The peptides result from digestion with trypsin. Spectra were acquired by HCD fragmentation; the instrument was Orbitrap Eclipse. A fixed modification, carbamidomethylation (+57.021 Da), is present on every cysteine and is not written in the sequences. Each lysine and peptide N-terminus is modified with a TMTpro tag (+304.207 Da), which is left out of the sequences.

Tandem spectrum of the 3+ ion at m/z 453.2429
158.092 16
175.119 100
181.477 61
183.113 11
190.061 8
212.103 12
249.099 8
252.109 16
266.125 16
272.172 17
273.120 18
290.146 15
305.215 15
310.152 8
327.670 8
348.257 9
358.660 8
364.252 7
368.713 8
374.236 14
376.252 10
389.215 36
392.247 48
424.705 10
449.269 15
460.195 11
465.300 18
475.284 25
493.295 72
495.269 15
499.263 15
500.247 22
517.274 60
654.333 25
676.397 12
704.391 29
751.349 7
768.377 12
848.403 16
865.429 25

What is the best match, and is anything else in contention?
STPNHQVDR - confident, 99%

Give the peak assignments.
  158.09 y1-NH3+
  175.12 y1+
  212.10 internal PN
  252.11 internal NH
  266.13 internal HQ
  273.12 y2-NH3+
  290.15 y2+
  305.22 cleaved tag
  327.67 y5++
  364.25 a1+
  389.22 y3+
  392.25 b1+
  424.71 y7-NH3++
  465.30 a2+
  475.28 b2-H2O+
  493.30 b2+
  499.26 y4-H2O+
  500.25 y4-NH3+
  517.27 y4+
  654.33 y5+
  676.40 a4+
  704.39 b4+
  751.35 y6-NH3+
  768.38 y6+
  848.40 y7-NH3+
  865.43 y7+